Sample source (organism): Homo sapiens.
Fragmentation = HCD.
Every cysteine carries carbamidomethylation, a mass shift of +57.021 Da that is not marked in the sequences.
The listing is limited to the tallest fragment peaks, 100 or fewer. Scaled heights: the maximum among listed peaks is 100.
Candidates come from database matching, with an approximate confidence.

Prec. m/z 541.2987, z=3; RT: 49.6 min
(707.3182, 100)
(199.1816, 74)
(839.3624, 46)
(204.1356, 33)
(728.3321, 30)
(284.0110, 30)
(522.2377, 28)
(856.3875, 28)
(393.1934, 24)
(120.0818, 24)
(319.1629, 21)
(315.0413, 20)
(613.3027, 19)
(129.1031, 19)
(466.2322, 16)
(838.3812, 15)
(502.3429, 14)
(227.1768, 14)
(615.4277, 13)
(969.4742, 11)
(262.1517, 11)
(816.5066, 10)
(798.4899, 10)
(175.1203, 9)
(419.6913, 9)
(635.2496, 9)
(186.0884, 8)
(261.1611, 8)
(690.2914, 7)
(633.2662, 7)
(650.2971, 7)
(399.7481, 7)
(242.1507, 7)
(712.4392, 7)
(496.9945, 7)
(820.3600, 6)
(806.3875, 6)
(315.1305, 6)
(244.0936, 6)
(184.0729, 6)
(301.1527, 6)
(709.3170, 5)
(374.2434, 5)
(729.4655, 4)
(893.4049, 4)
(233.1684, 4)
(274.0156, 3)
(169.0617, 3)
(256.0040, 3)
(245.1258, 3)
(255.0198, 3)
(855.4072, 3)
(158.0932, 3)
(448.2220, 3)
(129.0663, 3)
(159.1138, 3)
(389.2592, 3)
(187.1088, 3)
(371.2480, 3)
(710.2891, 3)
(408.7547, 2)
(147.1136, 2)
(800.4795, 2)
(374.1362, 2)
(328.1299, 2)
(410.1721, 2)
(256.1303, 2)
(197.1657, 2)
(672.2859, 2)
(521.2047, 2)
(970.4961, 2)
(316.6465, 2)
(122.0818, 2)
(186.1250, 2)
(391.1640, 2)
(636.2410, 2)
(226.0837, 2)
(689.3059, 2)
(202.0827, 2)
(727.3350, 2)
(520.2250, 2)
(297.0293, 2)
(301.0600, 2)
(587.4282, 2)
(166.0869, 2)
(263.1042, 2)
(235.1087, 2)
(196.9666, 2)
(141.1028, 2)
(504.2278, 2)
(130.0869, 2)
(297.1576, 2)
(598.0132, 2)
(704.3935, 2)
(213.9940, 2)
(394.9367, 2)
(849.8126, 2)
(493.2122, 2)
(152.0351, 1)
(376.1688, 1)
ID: KLFLLNSVGQEMSR, very strong
Formula: C71H120N20O21S; Theoretical neutral mass: 1620.8658 Da; Error: +5.2 ppm; Intensity explained: 38%; Cleavages seen: 11 of 13; Protein: Synaptotagmin-16 (SYT16, Q17RD7); Position in protein: 546-559; Precursor neutral mass: 1620.874 Da
Fragment ions: 120.08 (Imm-F) | 158.09 (y(1)-NH3) | 175.12 (y(1)) | 186.13 (b(3)-H2O²⁺) | 245.13 (y(2)-NH3) | 262.15 (y(2)) | 301.15 (int NSV) | 315.13 (int GQE) | 316.65 (y(5)-H2O²⁺) | 371.25 (b(3)-H2O) | 374.24 (int LFL) | 376.17 (y(3)-NH3) | 389.26 (b(3)) | 393.19 (y(3)) | 399.75 (b(7)-H2O²⁺) | 408.75 (b(7)²⁺) | 502.34 (b(4)) | 504.23 (y(4)-H2O) | 522.24 (y(4)) | 587.43 (a(5)) | 615.43 (b(5)) | 633.27 (y(5)-NH3) | 650.30 (y(5)) | 689.31 (y(6)-H2O) | 690.29 (y(6)-NH3) | 707.32 (y(6)) | 712.44 (b(6)-NH3) | 729.47 (b(6)) | 798.49 (b(7)-H2O) | 806.39 (y(7)) | 816.51 (b(7))